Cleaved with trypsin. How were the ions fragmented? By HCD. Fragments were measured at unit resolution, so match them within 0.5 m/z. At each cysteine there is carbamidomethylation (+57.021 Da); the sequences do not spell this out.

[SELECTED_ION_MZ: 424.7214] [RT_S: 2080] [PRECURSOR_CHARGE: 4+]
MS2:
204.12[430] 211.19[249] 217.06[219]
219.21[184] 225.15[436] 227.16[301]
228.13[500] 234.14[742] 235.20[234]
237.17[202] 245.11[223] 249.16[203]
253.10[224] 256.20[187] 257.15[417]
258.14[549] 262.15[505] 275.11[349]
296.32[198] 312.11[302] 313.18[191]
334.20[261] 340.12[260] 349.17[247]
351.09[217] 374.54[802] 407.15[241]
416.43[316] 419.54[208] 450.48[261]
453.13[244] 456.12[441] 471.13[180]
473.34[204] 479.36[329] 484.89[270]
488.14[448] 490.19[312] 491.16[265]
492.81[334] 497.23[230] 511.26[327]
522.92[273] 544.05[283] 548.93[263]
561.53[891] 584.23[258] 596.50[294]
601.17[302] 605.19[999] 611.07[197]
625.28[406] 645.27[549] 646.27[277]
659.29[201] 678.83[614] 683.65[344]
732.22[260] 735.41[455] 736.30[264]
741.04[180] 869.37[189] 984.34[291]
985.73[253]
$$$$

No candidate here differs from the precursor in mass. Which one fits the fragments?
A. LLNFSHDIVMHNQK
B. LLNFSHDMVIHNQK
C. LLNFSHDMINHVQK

Choose C, LLNFSHDMINHVQK. A count of matched b and y ions gives 14 for A, 13 for B and 17 for C.

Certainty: 0.99
What each peak is: 275.11 is y2 +QK | 511.26 is y4 +HV | 256.20 is y4²⁺ | 625.28 is y5 +N | 869.37 is y7 +MI | 984.34 is y8 +D | 492.81 is y8²⁺ | 561.53 is y9²⁺ +H | 374.54 is y9³⁺ | 605.19 is y10²⁺ +S | 678.83 is y11²⁺ +F | 735.41 is y12²⁺ +N | 227.16 is b2 +LL | 488.14 is b4 +NF | 257.15 is y2-H2O | 584.23 is b10-H2O²⁺